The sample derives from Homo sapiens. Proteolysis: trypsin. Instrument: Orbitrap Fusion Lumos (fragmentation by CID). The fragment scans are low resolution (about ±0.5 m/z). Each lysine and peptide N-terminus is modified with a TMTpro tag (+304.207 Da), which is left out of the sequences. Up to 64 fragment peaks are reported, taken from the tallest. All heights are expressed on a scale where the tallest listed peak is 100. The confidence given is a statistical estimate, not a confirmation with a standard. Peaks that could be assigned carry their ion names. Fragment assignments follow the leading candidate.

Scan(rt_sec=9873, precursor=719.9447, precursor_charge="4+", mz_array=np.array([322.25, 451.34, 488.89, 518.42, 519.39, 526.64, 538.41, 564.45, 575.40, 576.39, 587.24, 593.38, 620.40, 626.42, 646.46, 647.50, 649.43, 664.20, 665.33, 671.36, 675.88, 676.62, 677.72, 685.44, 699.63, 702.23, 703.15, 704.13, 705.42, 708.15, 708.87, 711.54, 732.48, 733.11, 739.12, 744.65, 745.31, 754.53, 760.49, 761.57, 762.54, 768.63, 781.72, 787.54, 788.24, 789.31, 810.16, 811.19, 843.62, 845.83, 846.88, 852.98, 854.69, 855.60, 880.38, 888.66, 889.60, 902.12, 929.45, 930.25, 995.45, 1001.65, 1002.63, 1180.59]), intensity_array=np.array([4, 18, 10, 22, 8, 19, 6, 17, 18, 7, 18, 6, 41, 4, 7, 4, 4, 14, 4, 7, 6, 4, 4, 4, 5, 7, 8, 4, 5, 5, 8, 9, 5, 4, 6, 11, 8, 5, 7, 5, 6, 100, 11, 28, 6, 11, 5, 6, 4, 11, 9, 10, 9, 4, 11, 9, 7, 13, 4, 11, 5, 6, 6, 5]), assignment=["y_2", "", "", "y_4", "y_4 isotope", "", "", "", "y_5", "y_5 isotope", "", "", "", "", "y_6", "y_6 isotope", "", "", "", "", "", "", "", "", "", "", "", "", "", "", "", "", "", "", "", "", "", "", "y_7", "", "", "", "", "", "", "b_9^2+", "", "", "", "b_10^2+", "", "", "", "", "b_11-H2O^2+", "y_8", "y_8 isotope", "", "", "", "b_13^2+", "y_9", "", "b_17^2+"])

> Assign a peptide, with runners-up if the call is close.
SKVVSLQLLLSVLQNAGPVFR 99%

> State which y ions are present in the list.
y2, y4, y5, y6, y7, y8 and y9.

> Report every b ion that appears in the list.
b9, b10, b13 and b17.